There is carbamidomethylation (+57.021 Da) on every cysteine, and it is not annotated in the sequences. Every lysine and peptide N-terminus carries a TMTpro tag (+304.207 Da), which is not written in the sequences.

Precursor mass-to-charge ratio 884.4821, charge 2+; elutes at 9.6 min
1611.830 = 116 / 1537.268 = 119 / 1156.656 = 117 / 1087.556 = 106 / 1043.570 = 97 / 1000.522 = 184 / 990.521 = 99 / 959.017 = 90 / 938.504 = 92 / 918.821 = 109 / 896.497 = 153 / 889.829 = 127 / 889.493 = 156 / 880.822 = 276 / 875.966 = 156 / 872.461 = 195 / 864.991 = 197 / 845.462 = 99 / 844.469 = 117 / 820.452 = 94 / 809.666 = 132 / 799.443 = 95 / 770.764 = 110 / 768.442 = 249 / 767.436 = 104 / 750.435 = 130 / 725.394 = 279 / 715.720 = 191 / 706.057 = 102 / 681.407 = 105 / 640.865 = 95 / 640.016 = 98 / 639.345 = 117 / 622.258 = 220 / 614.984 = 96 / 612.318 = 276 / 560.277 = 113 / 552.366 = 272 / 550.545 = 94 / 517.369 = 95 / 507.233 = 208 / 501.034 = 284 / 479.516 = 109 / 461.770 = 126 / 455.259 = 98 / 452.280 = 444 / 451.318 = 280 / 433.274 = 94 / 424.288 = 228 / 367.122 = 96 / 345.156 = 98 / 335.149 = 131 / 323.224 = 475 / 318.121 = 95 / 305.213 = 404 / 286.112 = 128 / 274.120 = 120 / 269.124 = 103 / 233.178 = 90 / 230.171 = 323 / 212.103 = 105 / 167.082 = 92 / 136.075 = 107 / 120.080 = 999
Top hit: FCLFQSETK (confidence 0.99)
PTMs: only the fixed ones
Molecular formula: C68[13C]14H128N14[15N]4O22S
Share of listed intensity explained: 44%
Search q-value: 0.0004
Species: Homo sapiens
Precursor neutral mass: 1766.950 Da
Stretches of unproven order: none
Ions assigned: {"120.080": "immonium F", "305.213": "tag ion", "424.288": "a1+", "451.318": "y1+", "452.280": "b1+", "552.366": "y2+", "612.318": "b2+", "681.407": "y3+", "725.394": "b3+", "750.435": "y4-H2O+", "768.442": "y4+", "844.469": "a4+", "872.461": "b4+", "875.966": "precursor-NH3++", "896.497": "y5+", "1000.522": "b5+", "1043.570": "y6+", "1087.556": "b6+", "1156.656": "y7+"}

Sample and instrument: The specimen is from Homo sapiens. Conditions of this sample: run type: fraction series; material: spinal cord tissue; extract: high-pH reversed-phase peptide fraction; fraction: 23. Proteolysis was carried out with trypsin. Spectra were recorded on Orbitrap Astral using HCD fragmentation.